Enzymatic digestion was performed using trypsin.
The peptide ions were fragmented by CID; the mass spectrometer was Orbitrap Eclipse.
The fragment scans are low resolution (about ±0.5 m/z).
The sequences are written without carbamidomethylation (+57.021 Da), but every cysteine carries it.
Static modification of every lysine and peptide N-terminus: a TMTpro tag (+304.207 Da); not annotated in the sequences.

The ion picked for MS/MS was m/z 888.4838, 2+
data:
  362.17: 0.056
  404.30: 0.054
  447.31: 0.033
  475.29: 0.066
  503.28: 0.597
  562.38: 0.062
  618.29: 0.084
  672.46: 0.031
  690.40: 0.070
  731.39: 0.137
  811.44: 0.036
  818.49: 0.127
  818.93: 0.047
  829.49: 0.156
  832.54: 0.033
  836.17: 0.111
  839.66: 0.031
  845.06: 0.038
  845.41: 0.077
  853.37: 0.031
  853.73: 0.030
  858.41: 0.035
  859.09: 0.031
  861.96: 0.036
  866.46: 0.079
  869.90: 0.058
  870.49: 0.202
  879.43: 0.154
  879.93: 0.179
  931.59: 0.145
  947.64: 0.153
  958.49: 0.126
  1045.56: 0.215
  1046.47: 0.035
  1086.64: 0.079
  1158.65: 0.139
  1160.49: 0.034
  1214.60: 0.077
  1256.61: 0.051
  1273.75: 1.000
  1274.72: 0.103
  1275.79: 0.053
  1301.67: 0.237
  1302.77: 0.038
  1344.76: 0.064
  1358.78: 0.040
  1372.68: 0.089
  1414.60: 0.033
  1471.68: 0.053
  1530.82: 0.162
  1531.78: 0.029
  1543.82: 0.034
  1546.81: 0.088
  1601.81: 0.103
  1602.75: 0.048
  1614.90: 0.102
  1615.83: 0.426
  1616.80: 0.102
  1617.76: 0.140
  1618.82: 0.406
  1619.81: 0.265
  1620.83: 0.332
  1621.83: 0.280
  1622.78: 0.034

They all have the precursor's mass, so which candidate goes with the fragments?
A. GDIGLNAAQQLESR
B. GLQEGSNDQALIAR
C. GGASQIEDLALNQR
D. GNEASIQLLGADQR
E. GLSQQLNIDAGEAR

E, peptide GLSQQLNIDAGEAR. Ion types: b and y; matched: 3 for A, 6 for B, 7 for C, 4 for D and 21 for E.

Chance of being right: 99%
Labelled peaks: y5 503.28, y6 618.29, y7 731.39, y8 845.41, y9 958.49, y10 1086.64, y11 1214.60, y12 1301.67, y13 1414.60, b1 362.17, b2 475.29, b3 562.38, b4 690.40, b5 818.49, b6 931.59, b7 1045.56, b8 1158.65, b9 1273.75, b10 1344.76, b12 1530.82, b13 1601.81, b4-H2O 672.46, b9-NH3 1256.61, a2 447.31, p-H2O²⁺ 879.43, b7 M+1 1046.47, b9 M+1 1274.72, y12 M+1 1302.77, b12 M+1 1531.78, b13 M+1 1602.75